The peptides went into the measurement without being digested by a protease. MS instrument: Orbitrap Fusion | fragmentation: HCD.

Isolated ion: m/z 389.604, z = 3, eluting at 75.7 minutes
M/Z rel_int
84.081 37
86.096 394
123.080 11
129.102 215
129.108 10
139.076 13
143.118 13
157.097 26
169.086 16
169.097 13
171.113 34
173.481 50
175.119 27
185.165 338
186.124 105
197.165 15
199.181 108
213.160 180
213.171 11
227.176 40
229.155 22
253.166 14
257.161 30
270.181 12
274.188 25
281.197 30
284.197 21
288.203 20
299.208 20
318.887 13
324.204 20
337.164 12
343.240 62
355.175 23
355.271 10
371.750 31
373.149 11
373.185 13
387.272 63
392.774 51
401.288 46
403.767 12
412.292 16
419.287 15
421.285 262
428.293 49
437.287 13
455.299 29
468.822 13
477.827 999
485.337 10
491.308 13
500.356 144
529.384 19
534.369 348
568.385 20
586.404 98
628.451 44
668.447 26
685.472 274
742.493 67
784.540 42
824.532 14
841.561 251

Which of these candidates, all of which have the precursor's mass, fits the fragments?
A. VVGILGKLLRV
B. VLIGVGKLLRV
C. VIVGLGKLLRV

The answer is B. Ion types: b and y; matched: 7 for A, 13 for B and 10 for C.

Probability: 0.99
Explained peaks:
| m/z | ion |
|---|---|
| 274.188 | y2 |
| 387.272 | y3 |
| 500.356 | y4 |
| 628.451 | y5 |
| 685.472 | y6 |
| 343.240 | y6^2+ |
| 784.540 | y7 |
| 392.774 | y7^2+ |
| 841.561 | y8 |
| 421.285 | y8^2+ |
| 477.827 | y9^2+ |
| 318.887 | y9^3+ |
| 534.369 | y10^2+ |
| 213.160 | b2 |
| 257.161 | y2-17 |
| 668.447 | y6-17 |
| 824.532 | y8-17 |
| 185.165 | a2 |
| 129.102 | internal-GV-28 |
| 143.118 | internal-IG-28 |
| 157.097 | internal-GV |
| 171.113 | internal-IG |
| 186.124 | internal-GK |
| 199.181 | internal-LI-28 |
| 227.176 | internal-LI |
| 270.181 | internal-IGV |
| 284.197 | internal-LIG |
| 299.208 | internal-GKL |
| 355.271 | internal-KLL |
| 412.292 | internal-GKLL |
| 84.081 | Imm-K-17 |
| 86.096 | Imm-L/I |